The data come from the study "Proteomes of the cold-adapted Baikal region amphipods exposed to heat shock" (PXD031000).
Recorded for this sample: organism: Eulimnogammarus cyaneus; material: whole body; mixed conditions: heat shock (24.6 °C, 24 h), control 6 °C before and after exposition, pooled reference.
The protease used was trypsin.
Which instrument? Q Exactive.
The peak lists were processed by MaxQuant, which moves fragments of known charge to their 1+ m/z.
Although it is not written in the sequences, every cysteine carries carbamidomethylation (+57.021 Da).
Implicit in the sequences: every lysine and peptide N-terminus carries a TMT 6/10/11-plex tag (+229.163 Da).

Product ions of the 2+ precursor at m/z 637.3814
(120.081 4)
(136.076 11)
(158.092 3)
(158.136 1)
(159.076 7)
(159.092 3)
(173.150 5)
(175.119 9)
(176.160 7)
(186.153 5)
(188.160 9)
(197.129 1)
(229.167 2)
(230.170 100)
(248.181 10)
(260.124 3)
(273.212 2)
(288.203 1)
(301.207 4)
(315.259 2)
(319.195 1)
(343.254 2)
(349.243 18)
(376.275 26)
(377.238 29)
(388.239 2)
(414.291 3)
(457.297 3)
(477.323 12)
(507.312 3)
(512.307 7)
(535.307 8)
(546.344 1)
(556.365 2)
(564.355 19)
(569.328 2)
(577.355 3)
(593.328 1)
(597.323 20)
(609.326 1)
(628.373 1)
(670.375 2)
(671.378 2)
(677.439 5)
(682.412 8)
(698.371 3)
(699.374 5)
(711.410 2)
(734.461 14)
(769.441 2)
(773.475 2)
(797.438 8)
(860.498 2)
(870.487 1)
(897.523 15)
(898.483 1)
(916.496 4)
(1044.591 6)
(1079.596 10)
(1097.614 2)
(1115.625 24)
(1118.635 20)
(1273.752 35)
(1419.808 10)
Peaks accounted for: 120.081 imm(F), 136.076 imm(Y), 230.170 tag ion, 349.243 a1, 376.275 y1, 377.238 b1, 477.323 y2, 512.307 a2, 546.344 y3-H2O, 564.355 y3, 569.328 a3, 597.323 b3, 628.373 precursor-H2O^2, 677.439 y4, 734.461 y5, 769.441 a5, 797.438 b5, 870.487 a6, 897.523 y6, 898.483 b6, 1273.752 precursor
Top hit: FYGLSTK
P(correct): 99%
Molecular formula: C55[13C]8H98N10[15N]2O15; Precursor mass error: -0.1 ppm; Explained intensity: 62%; Bonds covered: 6 of 6; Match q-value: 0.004; Measured neutral mass: 1272.748 Da; Order not shown by the fragments: none